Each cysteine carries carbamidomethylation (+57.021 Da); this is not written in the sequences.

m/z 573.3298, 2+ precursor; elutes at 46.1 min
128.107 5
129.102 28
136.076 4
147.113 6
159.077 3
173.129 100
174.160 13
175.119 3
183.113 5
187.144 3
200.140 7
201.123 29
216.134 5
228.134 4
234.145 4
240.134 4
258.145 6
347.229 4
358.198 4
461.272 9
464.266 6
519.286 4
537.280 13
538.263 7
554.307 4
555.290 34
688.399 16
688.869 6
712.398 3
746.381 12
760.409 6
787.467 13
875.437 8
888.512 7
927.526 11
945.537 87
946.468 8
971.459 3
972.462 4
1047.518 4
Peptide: TVGTVNLNLSK (99%)
Elemental formula: C49H88N14O17
Theoretical neutral mass: 1144.6452 Da
Matched intensity: 70%
Cleavages seen: 8 of 10
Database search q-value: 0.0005
Protein match: serine-type D-Ala-D-Ala carboxypeptidase (JH395_02275, A0A0M4RSV1)
Observed mass: 1144.645 Da
Fragment matches: 173.129 is a(2); 945.537 is y(9); 201.123 is b(2); 129.102 is y(1)-H2O; 688.399 is y(6); 787.467 is y(7); 927.526 is y(9)-H2O; 461.272 is y(4); 888.512 is y(8); 200.140 is int(NL-CO); 464.266 is y(9)-H2O²⁺; 147.113 is y(1); 258.145 is b(3); 183.113 is b(2)-H2O; 216.134 is y(2)-H2O; 240.134 is b(3)-H2O; 234.145 is y(2); 228.134 is int(NL); 347.229 is y(3); 159.077 is int(GT)

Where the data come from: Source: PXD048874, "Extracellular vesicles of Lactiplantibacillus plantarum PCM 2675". Recorded for this sample: organism: Lactiplantibacillus plantarum; strain: PCM 2675; material: extracellular vesicles; medium: MRS agar. Protease for the digest: trypsin. The spectra were recorded on Q Exactive HF.